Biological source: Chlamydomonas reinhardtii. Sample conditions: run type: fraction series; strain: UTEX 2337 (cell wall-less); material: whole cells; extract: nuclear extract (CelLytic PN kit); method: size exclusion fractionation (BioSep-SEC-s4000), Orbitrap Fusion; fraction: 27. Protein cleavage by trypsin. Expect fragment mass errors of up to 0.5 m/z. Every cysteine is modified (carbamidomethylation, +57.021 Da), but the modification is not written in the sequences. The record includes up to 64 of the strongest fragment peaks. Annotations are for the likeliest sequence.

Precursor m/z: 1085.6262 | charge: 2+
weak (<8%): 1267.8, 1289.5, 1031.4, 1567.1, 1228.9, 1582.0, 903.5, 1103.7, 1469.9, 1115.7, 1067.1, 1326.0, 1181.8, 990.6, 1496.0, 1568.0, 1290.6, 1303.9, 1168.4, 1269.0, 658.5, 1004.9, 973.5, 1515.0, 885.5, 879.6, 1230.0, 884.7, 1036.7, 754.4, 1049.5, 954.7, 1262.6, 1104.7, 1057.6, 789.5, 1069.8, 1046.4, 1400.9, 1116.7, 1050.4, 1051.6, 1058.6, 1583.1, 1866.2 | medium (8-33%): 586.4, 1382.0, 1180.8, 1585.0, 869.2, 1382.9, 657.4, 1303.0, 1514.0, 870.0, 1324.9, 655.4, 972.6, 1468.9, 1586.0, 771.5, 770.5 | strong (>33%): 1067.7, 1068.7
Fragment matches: [(586.4, "y6"), (657.4, "y7"), (770.5, "y8"), (1067.7, "y11"), (1180.8, "y12"), (1267.8, "y13"), (1324.9, "y14"), (1382.0, "y15"), (1468.9, "y16"), (1582.0, "y17"), (789.5, "b8"), (903.5, "b10"), (990.6, "b11"), (1103.7, "b12"), (1400.9, "b15"), (1514.0, "b16"), (1585.0, "b17"), (1866.2, "b20"), (771.5, "b8-H2O"), (885.5, "b10-H2O"), (972.6, "b11-H2O"), (1496.0, "b16-H2O"), (1567.1, "b17-H2O"), (658.5, "y7 isotope"), (973.5, "b11-H2O isotope"), (1068.7, "y11 isotope"), (1104.7, "b12 isotope"), (1181.8, "y12 isotope"), (1269.0, "y13 isotope"), (1326.0, "y14 isotope"), (1382.9, "y15 isotope"), (1469.9, "y16 isotope"), (1515.0, "b16 isotope"), (1583.1, "y17 isotope"), (1586.0, "b17 isotope")]
Rank 1: GAFTLVLSGGSLPSLLAPLAASK - 99%
Theoretical neutral mass: 2169.2409 Da
Cleavages seen: 11 of 22
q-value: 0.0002
Protein: 6-phosphogluconolactonase (CHLRE_01g034400v5, A0A2K3E6Y0)
Protein positions: 142-164
Neutral mass: 2169.238 Da